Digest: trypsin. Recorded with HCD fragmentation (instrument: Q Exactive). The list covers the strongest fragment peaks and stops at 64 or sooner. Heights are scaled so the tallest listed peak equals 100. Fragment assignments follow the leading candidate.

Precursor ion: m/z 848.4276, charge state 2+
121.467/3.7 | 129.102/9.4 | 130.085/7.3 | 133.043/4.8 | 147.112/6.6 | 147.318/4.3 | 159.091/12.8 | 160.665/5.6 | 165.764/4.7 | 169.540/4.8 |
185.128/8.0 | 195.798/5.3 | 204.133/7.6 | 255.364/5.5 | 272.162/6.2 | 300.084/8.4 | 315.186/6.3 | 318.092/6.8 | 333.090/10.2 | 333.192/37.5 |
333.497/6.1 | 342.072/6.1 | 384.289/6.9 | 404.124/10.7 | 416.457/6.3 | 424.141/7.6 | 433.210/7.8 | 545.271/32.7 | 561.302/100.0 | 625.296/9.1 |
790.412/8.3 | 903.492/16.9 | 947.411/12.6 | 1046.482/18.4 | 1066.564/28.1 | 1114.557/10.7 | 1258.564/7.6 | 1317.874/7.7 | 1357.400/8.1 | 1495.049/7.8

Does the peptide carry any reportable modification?
Yes, report carbamidomethylation on C4.

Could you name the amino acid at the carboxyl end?
Lysine, written K.

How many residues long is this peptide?
15 residues in total.

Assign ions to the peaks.
y1 147.112, y2 204.133, y5 561.302, y7 790.412, y8 903.492, y9 1066.564, b2 185.128, y1-H2O 129.102, y1-NH3 130.085, int(AGC(+57.02)D) 404.124, Imm-C(cam) 133.043

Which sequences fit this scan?
IAGC(+57.02)DIYLTQPPYGK 99%